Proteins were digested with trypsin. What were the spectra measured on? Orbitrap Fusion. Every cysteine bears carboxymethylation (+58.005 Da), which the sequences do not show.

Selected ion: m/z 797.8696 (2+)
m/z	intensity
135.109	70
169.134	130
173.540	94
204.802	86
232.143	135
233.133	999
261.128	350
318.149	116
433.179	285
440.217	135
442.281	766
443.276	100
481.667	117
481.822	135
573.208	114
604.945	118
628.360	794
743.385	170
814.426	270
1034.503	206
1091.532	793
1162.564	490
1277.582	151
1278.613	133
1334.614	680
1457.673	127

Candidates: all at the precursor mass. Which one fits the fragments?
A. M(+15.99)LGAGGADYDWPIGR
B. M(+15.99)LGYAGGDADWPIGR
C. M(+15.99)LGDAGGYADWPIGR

Answer: C, M(+15.99)LGDAGGYADWPIGR. Count of matched b and y ions: 8 for A, 9 for B and 13 for C.

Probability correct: 99%
Interpreted peaks:
- 232.143: y2
- 442.281: y4
- 628.360: y5
- 743.385: y6
- 814.426: y7
- 1034.503: y9
- 1091.532: y10
- 1162.564: y11
- 1277.582: y12
- 1334.614: y13
- 261.128: b2
- 318.149: b3
- 433.179: b4
- 440.217: b5-CH4SO
- 233.133: a2